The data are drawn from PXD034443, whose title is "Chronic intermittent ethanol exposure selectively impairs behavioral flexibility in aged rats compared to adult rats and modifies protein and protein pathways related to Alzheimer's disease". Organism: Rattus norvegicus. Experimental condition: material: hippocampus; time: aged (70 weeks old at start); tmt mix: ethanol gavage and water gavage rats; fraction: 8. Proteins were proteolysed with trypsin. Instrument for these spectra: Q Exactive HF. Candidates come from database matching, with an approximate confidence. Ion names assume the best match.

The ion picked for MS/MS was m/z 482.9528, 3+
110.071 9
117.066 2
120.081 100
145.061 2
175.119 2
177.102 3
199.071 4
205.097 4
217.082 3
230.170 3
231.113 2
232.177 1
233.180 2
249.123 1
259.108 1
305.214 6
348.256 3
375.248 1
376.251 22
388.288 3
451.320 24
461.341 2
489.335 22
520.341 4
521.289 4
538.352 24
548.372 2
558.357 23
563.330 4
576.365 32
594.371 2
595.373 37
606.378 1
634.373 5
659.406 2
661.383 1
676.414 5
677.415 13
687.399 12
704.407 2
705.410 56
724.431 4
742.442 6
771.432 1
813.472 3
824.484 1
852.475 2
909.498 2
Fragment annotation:
117.07,internal-GS-CO
120.08,F immonium
145.06,internal-GS
177.10,internal-FG-CO
199.07,internal-SE-H2O
205.10,internal-FG
217.08,internal-SE
305.21,tag ion
348.26,a(1)
376.25,b(1)
451.32,y(1)
461.34,a(2)
489.34,b(2)
520.34,y(2)-H2O
538.35,y(2)
548.37,a(3)
558.36,b(3)-H2O
576.37,b(3)
595.37,y(3)
677.42,a(4)
687.40,b(4)-H2O
705.41,b(4)
724.43,y(4)-H2O
742.44,y(4)
824.48,a(5)
852.48,b(5)
909.50,b(6)
Candidate: [+304.2071]-ALSEFGSK[+304.2071]
Assignment confidence: 0.99
Modifications: a TMTpro tag on the N-terminus and a TMTpro tag on K8 | Formula: C53[13C]14H109N11[15N]4O19 | Share of listed intensity explained: 88% | Protein match: Cytoskeleton-associated protein 5 (Ckap5, A0A8I6ALB1) | Protein positions: 151-158 | Protein's organism: Rattus norvegicus | Neutral mass: 1445.837 Da